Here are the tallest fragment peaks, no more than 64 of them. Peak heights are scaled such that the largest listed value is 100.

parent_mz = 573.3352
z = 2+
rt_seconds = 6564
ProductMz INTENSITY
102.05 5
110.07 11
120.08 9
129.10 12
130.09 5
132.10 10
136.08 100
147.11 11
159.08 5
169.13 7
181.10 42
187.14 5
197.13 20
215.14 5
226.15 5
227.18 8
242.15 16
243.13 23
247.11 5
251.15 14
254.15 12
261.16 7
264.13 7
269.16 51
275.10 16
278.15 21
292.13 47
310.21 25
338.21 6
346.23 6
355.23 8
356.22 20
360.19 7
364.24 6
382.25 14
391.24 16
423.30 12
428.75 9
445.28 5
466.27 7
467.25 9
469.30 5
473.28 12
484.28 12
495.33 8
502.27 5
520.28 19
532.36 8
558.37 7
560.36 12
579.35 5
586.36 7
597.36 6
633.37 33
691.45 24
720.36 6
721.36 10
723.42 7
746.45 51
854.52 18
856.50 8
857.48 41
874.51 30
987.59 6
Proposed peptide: GTIQLLEIMK 99%
Modified residues: none; Theoretical neutral mass: 1144.6526 Da; Precursor error: +2.8 ppm; Bonds covered: 8 of 9; Protein match: UDP-glucose 4-epimerase (GALE, Q14376); Protein's organism: Homo sapiens
Identified fragments: 102.05: E immonium, 129.10: y1-H2O, 130.09: y1-NH3, 147.11: y1, 159.08: b2, 254.15: b3-H2O, 278.15: y2, 338.21: int(LLE-H2O), 355.23: int(IQL), 356.22: int(LLE), 391.24: y3, 428.75: y7-H2O++, 469.30: int(LLEI), 484.28: int(QLLE), 502.27: y4-H2O, 520.28: y4, 633.37: y5, 746.45: y6, 856.50: y7-H2O, 857.48: y7-NH3, 874.51: y7, 987.59: y8
Looks chimeric with: YQYPVIIHL/2 at m/z 573.32, with 132.10: y1, 269.16: y2, 292.13: b2, 382.25: y3, 495.33: y4, 691.45: y6, 854.52: y7

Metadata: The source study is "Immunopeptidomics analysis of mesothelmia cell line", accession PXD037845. Sample origin: Homo sapiens. Which protease was used? None; the peptides were measured undigested. Spectrometer: Orbitrap Fusion.